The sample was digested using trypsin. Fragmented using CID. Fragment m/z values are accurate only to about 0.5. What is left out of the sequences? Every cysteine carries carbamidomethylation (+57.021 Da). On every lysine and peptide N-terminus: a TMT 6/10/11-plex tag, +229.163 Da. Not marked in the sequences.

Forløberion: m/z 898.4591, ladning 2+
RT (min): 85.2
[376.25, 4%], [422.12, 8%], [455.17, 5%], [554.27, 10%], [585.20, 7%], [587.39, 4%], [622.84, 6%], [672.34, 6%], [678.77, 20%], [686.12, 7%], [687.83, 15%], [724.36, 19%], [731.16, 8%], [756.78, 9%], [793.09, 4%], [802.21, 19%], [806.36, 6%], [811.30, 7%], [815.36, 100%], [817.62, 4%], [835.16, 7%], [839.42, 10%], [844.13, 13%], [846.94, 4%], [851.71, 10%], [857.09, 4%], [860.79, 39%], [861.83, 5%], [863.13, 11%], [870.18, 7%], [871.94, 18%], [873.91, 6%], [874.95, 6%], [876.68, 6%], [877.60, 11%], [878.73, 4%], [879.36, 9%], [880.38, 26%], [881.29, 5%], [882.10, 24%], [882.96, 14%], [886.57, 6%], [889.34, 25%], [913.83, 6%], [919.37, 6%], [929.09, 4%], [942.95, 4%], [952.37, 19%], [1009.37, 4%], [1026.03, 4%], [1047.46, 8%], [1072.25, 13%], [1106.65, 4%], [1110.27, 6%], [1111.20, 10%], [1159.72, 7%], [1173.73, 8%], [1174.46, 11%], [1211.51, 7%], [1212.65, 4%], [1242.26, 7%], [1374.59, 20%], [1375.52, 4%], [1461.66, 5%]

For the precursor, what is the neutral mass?
The expression (m/z − 1.00728) × 2 evaluates to 1794.904 Da.

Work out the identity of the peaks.
y4 (422.12) | y5 (585.20) | y6 (686.12) | y8 (844.13) | y10 (1072.25) | b3 (455.17) | b4 (554.27) | b6 (724.36) | b7 (839.42) | b8 (952.37) | b9 (1009.37) | b11 (1211.51) | b12 (1374.59) | b13 (1461.66) | a7 (811.30) | parent-H2O++ (889.34) | b11 isotope (1212.65) | b12 isotope (1375.52)

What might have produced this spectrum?
1) GPAVGIDLGTTYSCVG, 0.99